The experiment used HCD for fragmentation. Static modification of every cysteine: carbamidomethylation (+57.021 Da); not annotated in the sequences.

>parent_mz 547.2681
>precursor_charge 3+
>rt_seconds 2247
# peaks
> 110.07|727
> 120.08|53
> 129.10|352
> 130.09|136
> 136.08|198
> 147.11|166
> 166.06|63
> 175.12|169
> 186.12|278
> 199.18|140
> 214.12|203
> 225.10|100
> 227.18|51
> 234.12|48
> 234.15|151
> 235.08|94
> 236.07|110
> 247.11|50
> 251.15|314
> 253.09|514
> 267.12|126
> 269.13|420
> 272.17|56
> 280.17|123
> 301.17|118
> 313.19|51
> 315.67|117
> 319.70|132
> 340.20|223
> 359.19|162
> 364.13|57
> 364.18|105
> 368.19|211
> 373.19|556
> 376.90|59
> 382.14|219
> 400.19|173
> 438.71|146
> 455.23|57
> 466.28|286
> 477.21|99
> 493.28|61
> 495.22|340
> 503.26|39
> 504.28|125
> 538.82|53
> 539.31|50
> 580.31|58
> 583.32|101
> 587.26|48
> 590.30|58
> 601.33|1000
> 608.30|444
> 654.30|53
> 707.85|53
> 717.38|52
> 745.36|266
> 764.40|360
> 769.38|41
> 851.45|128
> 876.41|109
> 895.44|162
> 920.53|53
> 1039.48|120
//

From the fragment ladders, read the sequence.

The precursor is at m/z 547.2681, its charge is 3+, and its neutral mass is 1638.782 Da.

y ions: C-terminus first, starting mass water plus a proton (19.018):
y1 147.11: +128.09 = K
y2 234.15: +87.04 = S
y? 504.28: +270.13 = possibly N + R (order not shown)
y? 601.33: +97.05 = P
y? 764.40: +163.07 = Y
y? 895.44: +131.04 = M
Final y -> MH+: 744.35 = an unassigned stretch

b ladder, read from the N-terminal end, beginning with a proton (1.007):
b2 253.09: +252.08 = possibly D + H (order not shown)
b3 382.14: +129.05 = E
b4 495.22: +113.08 = L/I
b5 608.30: +113.08 = L/I
b6 745.36: +137.06 = H
b7 876.41: +131.05 = M
b8 1039.48: +163.07 = Y

Partial sequence: {252.08}ELLHMYP{270.13}SK. Any L could be I.

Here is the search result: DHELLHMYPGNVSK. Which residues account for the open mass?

Gap 252.08 -> DH (252.086)
Gap 270.13 -> GNV (270.133)
The whole peptide comes to 1638.782 Da, against 1638.782 measured.

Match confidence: 99%
Labelled peaks:
  110.07 imm H
  129.10 y1-H2O+
  130.09 y1-NH3+
  136.08 imm Y
  147.11 y1+
  186.12 internal-NV-CO
  199.18 internal-LL-CO
  214.12 internal-NV
  225.10 a2+
  227.18 internal-LL
  234.15 y2+
  235.08 b2-H2O+
  251.15 internal-LH
  253.09 b2+
  269.13 internal-PGN
  301.17 y6++
  364.13 b3-H2O+
  364.18 b6-H2O++
  368.19 internal-PGNV
  373.19 b6++
  382.14 b3+
  438.71 b7++
  455.23 internal-PGNVS
  477.21 b4-H2O+
  493.28 internal-HELL
  495.22 b4+
  504.28 y5+
  580.31 a5+
  583.32 y6-H2O+
  590.30 b5-H2O+
  601.33 y6+
  608.30 b5+
  654.30 b11++
  745.36 b6+
  764.40 y7+
  876.41 b7+
  895.44 y8+
  1039.48 b8+